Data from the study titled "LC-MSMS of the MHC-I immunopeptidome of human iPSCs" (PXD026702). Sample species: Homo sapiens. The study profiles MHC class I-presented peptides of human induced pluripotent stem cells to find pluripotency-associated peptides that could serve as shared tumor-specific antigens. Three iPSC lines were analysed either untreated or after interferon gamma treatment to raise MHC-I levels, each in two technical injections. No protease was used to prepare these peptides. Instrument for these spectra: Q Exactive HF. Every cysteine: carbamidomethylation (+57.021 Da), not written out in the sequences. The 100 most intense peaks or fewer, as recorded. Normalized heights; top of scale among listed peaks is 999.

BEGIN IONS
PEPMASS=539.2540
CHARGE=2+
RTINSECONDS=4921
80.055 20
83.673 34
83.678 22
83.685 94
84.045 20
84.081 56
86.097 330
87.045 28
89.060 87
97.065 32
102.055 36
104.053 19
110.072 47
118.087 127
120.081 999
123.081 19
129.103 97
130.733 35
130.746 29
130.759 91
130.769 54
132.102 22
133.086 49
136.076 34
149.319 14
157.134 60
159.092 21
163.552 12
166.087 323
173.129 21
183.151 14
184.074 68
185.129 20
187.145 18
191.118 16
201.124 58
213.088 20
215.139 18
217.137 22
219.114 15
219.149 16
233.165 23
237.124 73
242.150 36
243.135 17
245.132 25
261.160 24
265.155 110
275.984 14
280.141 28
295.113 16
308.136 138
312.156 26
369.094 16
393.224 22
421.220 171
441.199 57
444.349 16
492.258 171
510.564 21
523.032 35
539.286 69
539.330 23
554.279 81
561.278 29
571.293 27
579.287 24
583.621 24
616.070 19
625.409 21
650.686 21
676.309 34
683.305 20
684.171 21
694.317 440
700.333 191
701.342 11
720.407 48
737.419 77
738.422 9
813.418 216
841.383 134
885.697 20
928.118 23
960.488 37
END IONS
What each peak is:
* 166.087 = y1 +F
* 237.124 = y2 +A
* 308.136 = b3 +(+42.01)-AGH
* 421.220 = b4 +L
* 492.258 = b5 +A
* 579.287 = b6 +S
* 694.317 = b7 +D
* 841.383 = b8 +F
* 219.114 = y2-18
* 561.278 = b6-18
* 676.309 = b7-18
* 280.141 = a3
* 393.224 = a4
* 157.134 = LA-28 internal
* 185.129 = LA internal
* 86.097 = imm. L/I
* 110.072 = imm. H
* 120.081 = imm. F
Leading candidate: (+42.01)-AGHLASDFAF, 0.99
Molecular formula: C50H68N12O15; Intensity explained: 53%; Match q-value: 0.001; Precursor neutral mass: 1076.493 Da; Residues whose order the peaks leave open: A1-H3